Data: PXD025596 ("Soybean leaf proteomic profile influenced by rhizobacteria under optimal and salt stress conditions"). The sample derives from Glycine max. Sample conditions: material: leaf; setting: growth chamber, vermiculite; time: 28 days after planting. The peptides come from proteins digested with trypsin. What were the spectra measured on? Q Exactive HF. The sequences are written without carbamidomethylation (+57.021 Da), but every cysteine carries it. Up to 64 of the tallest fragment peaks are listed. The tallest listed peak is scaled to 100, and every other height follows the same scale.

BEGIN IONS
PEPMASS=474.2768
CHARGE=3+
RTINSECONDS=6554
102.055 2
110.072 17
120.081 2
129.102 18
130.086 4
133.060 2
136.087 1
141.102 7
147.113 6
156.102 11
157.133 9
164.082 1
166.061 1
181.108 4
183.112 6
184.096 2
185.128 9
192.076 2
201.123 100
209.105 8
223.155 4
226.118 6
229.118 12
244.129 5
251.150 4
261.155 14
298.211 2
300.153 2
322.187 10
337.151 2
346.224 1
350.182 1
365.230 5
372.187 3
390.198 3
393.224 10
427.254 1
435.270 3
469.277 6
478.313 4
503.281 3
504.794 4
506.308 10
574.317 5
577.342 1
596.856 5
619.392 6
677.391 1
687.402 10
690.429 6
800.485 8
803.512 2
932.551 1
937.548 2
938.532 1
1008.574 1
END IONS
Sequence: DIALAHILALENK, 99%
Elemental formula: C64H109N17O19
Calculated monoisotopic mass: 1419.8086 Da
Mass error: +0.0 ppm
Explained intensity: 78%
Bond coverage: 11 of 12
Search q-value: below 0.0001
Measured neutral mass: 1419.809 Da
Residues whose order the peaks leave open: D1-I2
Ion assignments:
102.055	imm(E)
110.072	imm(H)
129.102	y1-H2O
130.086	y1-NH3
147.113	y1
157.133	int(IA-CO)
181.108	int(AH-CO)
185.128	int(IA)
201.123	a2
209.105	int(AH)
223.155	int(HI-CO)
229.118	b2
244.129	y2-NH3
251.150	int(HI)
261.155	y2
298.211	int(IAL)
300.153	b3
322.187	int(LAH)
372.187	y3-H2O
390.198	y3
393.224	int(ALAH)
427.254	int(LALE)
435.270	int(LAHI)
469.277	y8++
503.281	y4
504.794	y9++
574.317	y5
596.856	y11++
687.402	y6
800.485	y7
937.548	y8
1008.574	y9